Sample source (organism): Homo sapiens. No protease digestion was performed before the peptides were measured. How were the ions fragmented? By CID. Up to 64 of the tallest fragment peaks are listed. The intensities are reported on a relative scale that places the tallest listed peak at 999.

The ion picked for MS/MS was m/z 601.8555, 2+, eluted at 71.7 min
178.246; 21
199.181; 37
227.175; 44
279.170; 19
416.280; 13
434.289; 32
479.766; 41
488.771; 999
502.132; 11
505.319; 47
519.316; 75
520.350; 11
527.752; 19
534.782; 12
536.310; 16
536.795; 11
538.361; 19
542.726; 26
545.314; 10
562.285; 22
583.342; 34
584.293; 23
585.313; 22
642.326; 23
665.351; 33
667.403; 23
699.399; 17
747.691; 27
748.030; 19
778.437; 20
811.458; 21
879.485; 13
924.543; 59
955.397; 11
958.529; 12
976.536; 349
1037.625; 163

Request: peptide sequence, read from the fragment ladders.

The precursor sits at m/z 601.8555 with charge 2+, so the neutral mass is 1201.696 Da.

y series, reading in from the C-terminus, initial value water plus a proton (19.018):
y2 279.170: +260.152 = maybe F + L/I; order not shown
y4 536.310: +257.140 = maybe E + K, or R + T; order not shown
y5 665.351: +129.041 = E
y6 778.437: +113.086 = L/I
y7 879.485: +101.048 = T
y8 976.536: +97.051 = P
Step from the last y ion to MH+: 226.17 = tentatively L/I + L/I

Beginning at a proton (1.007), read the b ions from the N-terminus:
b2 227.175: +226.168 = tentatively L/I + L/I
b(n) 538.361: +311.186 = a gap of unknown composition
b(n) 667.403: +129.042 = E
b(n) 924.543: +257.140 = maybe E + K, or R + T; order not shown
b(n) 1037.625: +113.082 = L/I
Delta mass, final b ion to full peptide (MH+ minus water): 147.07 = F

What the steps support is <226.168>PTLE<257.140>LF; they leave the rest open. L is written for L/I.

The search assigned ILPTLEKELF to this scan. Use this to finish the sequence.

226.168: IL, 226.168 by calculation
257.140: KE, 257.138 by calculation
The whole peptide comes to 1201.696 Da, against 1201.696 measured.

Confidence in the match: 99%
Fragment ions: 199.181 -> a2, 227.175 -> b2, 279.170 -> y2, 479.766 -> y8-H2O++, 488.771 -> y8++, 519.316 -> b9++, 520.350 -> b5-H2O, 536.310 -> y4, 536.795 -> y9-NH3++, 538.361 -> b5, 545.314 -> y9++, 665.351 -> y5, 667.403 -> b6, 778.437 -> y6, 879.485 -> y7, 924.543 -> b8, 958.529 -> y8-H2O, 976.536 -> y8, 1037.625 -> b9